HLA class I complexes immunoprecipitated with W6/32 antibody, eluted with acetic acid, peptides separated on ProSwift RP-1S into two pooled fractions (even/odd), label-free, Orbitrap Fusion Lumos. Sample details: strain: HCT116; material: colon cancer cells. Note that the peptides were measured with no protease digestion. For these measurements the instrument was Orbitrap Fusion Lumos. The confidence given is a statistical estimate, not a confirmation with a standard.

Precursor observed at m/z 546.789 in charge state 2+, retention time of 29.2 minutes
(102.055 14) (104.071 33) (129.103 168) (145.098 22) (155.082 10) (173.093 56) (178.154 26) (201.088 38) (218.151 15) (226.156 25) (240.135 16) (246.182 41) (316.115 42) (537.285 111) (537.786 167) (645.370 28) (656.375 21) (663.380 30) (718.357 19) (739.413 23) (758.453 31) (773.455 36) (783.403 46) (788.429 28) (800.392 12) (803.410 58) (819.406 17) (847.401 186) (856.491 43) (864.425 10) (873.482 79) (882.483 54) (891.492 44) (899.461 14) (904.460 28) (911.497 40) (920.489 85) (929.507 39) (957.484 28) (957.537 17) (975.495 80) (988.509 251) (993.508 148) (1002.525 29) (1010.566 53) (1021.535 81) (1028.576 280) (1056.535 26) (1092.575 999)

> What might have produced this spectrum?
ATM(+15.99)ERLEKV 0.99

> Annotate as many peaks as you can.
precursor (1092.58), b7 (847.40), precursor-H2O^2 (537.79), y7 (920.49), y8 (1021.54), b8 (975.50), b2 (173.09), b7-CH4SO (783.40), y7-CH4SO (856.49), y2 (246.18), b8-CH4SO (911.50), y6 (773.46), b8-H2O (957.48), a2 (145.10), b6 (718.36), a7 (819.41), y8-CH4SO (957.54), immonium E (102.06), b2-H2O (155.08)

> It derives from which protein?
Alpha-catulin (CTNNAL1, Q9UBT7), residues 176 to 184.

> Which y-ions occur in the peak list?
y2, y6, y7 and y8.

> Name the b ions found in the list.
b2, b6, b7 and b8.